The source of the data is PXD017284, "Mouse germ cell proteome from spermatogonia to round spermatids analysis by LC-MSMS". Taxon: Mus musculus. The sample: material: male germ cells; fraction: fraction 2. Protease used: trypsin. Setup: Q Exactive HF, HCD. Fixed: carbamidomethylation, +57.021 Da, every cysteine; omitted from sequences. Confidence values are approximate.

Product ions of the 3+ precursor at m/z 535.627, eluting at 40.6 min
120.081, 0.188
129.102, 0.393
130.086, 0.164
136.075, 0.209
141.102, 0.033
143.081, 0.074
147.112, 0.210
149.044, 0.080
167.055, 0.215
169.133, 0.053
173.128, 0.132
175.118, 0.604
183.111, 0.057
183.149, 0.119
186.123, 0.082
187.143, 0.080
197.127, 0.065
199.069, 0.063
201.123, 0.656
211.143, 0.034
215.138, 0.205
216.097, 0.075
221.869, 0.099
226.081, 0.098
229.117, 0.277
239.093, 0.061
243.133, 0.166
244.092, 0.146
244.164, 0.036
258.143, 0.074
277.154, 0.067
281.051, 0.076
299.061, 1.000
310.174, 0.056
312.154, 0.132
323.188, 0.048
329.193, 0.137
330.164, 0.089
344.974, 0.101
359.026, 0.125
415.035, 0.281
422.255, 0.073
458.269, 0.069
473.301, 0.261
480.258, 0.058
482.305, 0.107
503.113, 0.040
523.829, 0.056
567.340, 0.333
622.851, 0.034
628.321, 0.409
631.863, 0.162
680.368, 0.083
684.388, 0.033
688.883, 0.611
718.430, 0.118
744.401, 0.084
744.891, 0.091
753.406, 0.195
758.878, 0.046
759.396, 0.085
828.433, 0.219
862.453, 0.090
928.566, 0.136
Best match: VENESTPLPRPPIR (0.99)
Molecular formula: C70H117N21O22; Monoisotopic mass: 1603.8682 Da; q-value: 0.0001; Protein: Inactive serine/threonine-protein kinase TEX14 (Tex14, Q7M6U3); Location: 961-974; Protein's organism: Mus musculus; Measured neutral mass: 1603.859 Da
Peaks accounted for: y1 at 175.12; a2 at 201.12; b2 at 229.12; y8²⁺ at 473.30; y4 at 482.31; y9²⁺ at 523.83; y10²⁺ at 567.34; y11-H2O²⁺ at 622.85; y11²⁺ at 631.86; y12-NH3²⁺ at 680.37; y12²⁺ at 688.88; y6-NH3 at 718.43; y13-H2O²⁺ at 744.40; y13-NH3²⁺ at 744.89; y13²⁺ at 753.41; y8-NH3 at 928.57